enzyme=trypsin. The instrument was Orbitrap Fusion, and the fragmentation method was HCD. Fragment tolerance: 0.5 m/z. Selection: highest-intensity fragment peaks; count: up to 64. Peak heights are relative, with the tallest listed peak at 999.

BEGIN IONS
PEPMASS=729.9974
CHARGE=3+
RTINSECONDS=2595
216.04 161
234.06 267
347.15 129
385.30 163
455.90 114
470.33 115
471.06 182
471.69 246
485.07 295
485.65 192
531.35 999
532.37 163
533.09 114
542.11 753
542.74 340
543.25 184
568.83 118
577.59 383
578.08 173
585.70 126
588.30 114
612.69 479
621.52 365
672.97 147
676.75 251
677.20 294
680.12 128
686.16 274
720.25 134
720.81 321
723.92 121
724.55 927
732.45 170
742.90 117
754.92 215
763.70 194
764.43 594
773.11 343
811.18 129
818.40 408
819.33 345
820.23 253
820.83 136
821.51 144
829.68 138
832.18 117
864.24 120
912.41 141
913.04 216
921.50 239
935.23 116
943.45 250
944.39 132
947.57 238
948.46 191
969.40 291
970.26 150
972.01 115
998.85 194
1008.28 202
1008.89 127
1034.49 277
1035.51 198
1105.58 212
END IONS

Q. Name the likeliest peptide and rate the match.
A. [Acetyl]-MEEERDHNASESSLPSLSK
Reliability: secure, 99%

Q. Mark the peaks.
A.
ion	m/z
y2	234.06
y3	347.15
y5	531.35
y5+i	532.37
b8²⁺	542.11
b9-H2O²⁺	568.83
b9²⁺	577.59
b10²⁺	621.52
b13²⁺	773.11
y8	818.40
b14²⁺	829.68
b6	832.18
b16²⁺	921.50
y17²⁺	943.45
y9	947.57
b7	969.40
b7+i	970.26
y18²⁺	1008.28
y10	1034.49
y10+i	1035.51
y11	1105.58

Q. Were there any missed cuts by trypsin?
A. Missed cleavage count: 1; located after R5.

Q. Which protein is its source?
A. Probable flavonol synthase 5 (FLS5, Q9FFQ4), residues 1 to 19 (other genes whose proteins hold it: 1).

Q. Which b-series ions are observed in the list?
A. b6, b7, b8, b9, b10, b13, b14 and b16.

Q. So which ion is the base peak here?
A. For m/z 531.35, the assignment is y5: the last 5 residues (PSLSK), charge 1+.